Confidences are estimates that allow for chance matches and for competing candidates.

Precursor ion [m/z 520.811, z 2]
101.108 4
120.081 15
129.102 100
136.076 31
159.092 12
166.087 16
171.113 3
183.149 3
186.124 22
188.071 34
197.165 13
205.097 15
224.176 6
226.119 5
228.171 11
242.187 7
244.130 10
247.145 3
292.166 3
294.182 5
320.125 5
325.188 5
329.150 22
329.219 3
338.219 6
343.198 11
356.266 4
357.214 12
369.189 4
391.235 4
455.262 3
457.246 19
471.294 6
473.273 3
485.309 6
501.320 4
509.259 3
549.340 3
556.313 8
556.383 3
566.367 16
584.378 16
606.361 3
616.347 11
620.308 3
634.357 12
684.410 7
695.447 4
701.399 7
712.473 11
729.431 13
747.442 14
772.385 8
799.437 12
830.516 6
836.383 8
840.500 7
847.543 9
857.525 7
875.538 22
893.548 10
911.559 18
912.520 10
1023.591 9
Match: KLDKVKYF, 99%
Mods: none
Chemical formula: C51H81N11O12
Monoisotopic mass: 1039.6066 Da
Source protein: Spliceosome RNA helicase DDX39B homolog (hel-1, Q18212)
Residues: 182-189
Organism: Caenorhabditis elegans
Residues the ladder does not order: none
Fragment ions: 101.11 [a1+], 120.08 [immonium F], 136.08 [immonium Y], 166.09 [y1+], 224.18 [b2-H2O+], 242.19 [b2+], 329.15 [y2+], 329.22 [a3+], 343.20 [internal DKV], 356.27 [internal KVK], 357.21 [b3+], 391.24 [internal VKY], 457.25 [y3+], 471.29 [internal DKVK], 485.31 [b4+], 556.31 [y4+], 556.38 [a5+], 566.37 [b5-H2O+], 584.38 [b5+], 684.41 [y5+], 695.45 [b6-NH3+], 712.47 [b6+], 799.44 [y6+], 847.54 [a7+], 857.53 [b7-H2O+], 875.54 [b7+], 912.52 [y7+]

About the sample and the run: The sample analysed here came from Caenorhabditis elegans. Experimental condition: strain: syp-4::ha(ie29); gfp::cosa-1(meIs8); genotype: HA-tagged SYP-4, GFP-tagged COSA-1; material: meiotic nuclei from germline; time: young adult (48 hours after L1); medium: peptone-enriched nematode growth medium with E. coli OP50; treatment: bait: anti-HA antibody (SYP-4::HA); extract: anti-HA immunoprecipitation, in-gel digestion. Digestion enzyme: chymotrypsin.